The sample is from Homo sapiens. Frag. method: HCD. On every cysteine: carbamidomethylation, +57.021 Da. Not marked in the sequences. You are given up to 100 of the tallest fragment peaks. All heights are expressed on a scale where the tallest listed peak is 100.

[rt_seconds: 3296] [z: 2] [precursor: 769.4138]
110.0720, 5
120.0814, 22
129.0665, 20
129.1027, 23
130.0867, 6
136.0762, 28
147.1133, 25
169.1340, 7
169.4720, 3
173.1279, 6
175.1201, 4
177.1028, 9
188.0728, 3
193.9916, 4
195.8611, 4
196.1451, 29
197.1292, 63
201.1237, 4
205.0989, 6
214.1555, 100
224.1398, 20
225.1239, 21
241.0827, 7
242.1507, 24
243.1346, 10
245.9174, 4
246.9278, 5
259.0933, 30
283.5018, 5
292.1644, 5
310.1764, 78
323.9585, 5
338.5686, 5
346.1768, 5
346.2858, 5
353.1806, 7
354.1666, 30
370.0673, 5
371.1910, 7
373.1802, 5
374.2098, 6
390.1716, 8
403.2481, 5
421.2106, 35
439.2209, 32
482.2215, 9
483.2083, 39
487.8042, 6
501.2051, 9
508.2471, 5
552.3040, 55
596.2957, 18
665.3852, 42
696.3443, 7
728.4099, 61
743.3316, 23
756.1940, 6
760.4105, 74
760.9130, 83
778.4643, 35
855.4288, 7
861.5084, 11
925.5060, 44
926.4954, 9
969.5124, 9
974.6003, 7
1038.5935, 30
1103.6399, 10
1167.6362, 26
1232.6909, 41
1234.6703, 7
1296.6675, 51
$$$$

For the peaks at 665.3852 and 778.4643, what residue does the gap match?
Delta = 113.0791; match: leucine or isoleucine (L/I) (residue mass 113.0841).

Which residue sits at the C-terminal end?
The residue is lysine (K).

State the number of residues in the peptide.
The peptide is 12 residues long.

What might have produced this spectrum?
* QIEELM[+15.9949]ILLEYK, probability 0.99

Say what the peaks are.
147.1133	y1
310.1764	y2
439.2209	y3
552.3040	y4
665.3852	y5
778.4643	y6
925.5060	y7
1038.5935	y8
1167.6362	y9
1296.6675	y10
242.1507	b2
371.1910	b3
129.1027	y1-18
130.0867	y1-17
292.1644	y2-18
421.2106	y3-18
861.5084	y7-64
974.6003	y8-64
1103.6399	y9-64
224.1398	b2-18
225.1239	b2-17
353.1806	b3-18
354.1666	b3-17
482.2215	b4-18
483.2083	b4-17
596.2957	b5-17
743.3316	b6-17
855.4288	b7-18
214.1555	a2
760.4105	parent-18^2+
241.0827	int. EE-18
243.1346	int. IE
259.0933	int. EE
374.2098	int. LM[+15.9949]I
390.1716	int. ELM[+15.9949]
136.0762	immonium Y
760.9130	parent-18^2+ iso1